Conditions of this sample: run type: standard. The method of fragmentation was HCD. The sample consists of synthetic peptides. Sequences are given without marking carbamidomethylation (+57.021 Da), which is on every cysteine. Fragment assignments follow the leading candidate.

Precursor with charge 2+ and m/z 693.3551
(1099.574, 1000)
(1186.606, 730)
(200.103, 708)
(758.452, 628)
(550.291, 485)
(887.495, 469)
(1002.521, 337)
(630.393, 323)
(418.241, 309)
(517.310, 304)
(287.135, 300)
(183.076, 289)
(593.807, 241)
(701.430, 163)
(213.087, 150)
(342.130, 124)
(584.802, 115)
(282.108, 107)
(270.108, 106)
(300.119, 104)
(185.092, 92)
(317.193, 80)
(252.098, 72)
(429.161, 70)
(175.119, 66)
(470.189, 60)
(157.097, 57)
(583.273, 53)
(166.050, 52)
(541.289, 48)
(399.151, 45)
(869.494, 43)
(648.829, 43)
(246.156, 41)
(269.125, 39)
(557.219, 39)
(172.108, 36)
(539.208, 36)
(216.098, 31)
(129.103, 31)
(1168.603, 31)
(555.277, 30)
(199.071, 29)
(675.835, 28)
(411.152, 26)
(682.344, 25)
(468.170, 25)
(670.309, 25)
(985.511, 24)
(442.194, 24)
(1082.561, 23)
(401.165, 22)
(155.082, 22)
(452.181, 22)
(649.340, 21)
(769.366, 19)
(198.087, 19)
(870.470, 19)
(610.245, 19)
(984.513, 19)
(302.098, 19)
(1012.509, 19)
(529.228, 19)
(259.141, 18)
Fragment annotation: {"internal-SP-CO": 157.097, "a(2)": 172.108, "y(1)": 175.119, "b(2)-NH3": 183.076, "internal-SP": 185.092, "internal-QS-H2O": 198.087, "b(2)": 200.103, "internal-PD": 213.087, "internal-QS": 216.098, "y(2)": 246.156, "a(3)": 259.141, "b(3)-H2O": 269.125, "b(3)-NH3": 270.108, "internal-SPD-H2O": 282.108, "b(3)": 287.135, "internal-SPD": 300.119, "internal-DEG": 302.098, "y(3)": 317.193, "internal-PDE": 342.130, "internal-PDEG": 399.151, "y(4)": 418.241, "internal-SPDE": 429.161, "internal-PDEGA": 470.189, "y(5)": 517.310, "y(11)-H2O++": 541.289, "y(11)++": 550.291, "internal-PDEGAL": 583.273, "y(12)-H2O++": 584.802, "y(12)++": 593.807, "b(6)-H2O": 610.245, "y(6)": 630.393, "y(13)-H2O++": 648.829, "y(7)": 701.430, "y(8)": 758.452, "y(9)-NH3": 870.470, "y(9)": 887.495, "y(10)-H2O": 984.513, "y(10)": 1002.521, "y(11)": 1099.574, "y(12)-H2O": 1168.603, "y(12)": 1186.606}
Rank 1: AQSPDEGALVTAAR (prob. 99%)
Formula: C57H96N18O22
Calculated monoisotopic mass: 1384.6947 Da
Mass error: +0.7 ppm
Intensity explained: 92%
Neutral mass: 1384.696 Da
Residues the ladder does not order: A1-Q2